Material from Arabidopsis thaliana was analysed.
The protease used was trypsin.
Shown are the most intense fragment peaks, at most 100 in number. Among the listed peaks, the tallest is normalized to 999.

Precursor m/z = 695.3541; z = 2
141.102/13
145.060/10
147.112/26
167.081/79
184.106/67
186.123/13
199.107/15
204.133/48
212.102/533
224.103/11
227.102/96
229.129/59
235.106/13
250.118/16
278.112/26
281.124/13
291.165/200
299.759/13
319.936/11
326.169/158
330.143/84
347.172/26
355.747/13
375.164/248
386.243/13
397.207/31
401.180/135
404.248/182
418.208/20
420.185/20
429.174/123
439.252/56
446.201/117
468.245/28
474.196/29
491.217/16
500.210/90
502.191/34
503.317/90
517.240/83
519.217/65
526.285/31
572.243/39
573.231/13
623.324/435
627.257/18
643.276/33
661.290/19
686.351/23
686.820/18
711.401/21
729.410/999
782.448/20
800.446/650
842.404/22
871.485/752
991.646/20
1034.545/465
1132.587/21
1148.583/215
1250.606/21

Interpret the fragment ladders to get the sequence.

The 2+ precursor at m/z 695.3541 corresponds to a neutral mass of 1388.694 Da.

y-ion ladder, read starting at the C-terminus, from H2O plus a proton (19.018):
y1 147.112: +128.094 = K
y2 204.133: +57.021 = G
y3 291.165: +87.032 = S
y4 404.248: +113.083 = L/I
y5 503.317: +99.069 = V
y7 729.410: +226.093 = a gap that may be E + P (this step gives no order)
y8 800.446: +71.036 = A
y9 871.485: +71.039 = A
y10 1034.545: +163.060 = Y
y11 1148.583: +114.038 = N
From the final y ion to the full peptide (MH+): 241.12 = a gap, not read here

b series | from N-terminus | start H+ (1.007):
b2 145.060: +144.053 = a gap that may be G + S (this step gives no order)
b ion 519.217: +374.157 = a gap, not read here
b ion 661.290: +142.073 = a gap consistent with A + A

Between the cleavages of b 145.060 and y 1148.583, by the precursor mass: 97.07 = P

That gives [144.053]PNYAA[226.093]VLSGK; these steps do not settle the rest. Leu and Ile weigh the same, so both are written L.

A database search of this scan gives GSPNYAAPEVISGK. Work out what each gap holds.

GS accounts for the 144.053 gap (calc. 144.053).
PE accounts for the 226.093 gap (calc. 226.095).
The peptide's calculated mass is 1388.694 Da.

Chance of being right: 99%
Fragment annotation: 147.112 [y1], 204.133 [y2], 291.165 [y3], 404.248 [y4], 503.317 [y5], 729.410 [y7], 800.446 [y8], 871.485 [y9], 1034.545 [y10], 1148.583 [y11], 623.324 [y12^2], 145.060 [b2], 519.217 [b5], 661.290 [b7], 186.123 [y2-H2O], 711.401 [y7-H2O], 224.103 [b3-H2O], 502.191 [b5-NH3], 572.243 [b6-H2O], 573.231 [b6-NH3], 643.276 [b7-H2O], 686.351 [precursor-H2O^2], 184.106 [internal-PN-CO], 199.107 [internal-PE-CO], 212.102 [internal-PN], 227.102 [internal-PE], 235.106 [internal-YA], 250.118 [internal-NY-CO], 278.112 [internal-NY], 326.169 [internal-PEV], 375.164 [internal-PNY], 397.207 [internal-APEV], 420.185 [internal-NYAA], 439.252 [internal-PEVI], 446.201 [internal-PNYA], 517.240 [internal-PNYAA], 526.285 [internal-PEVIS]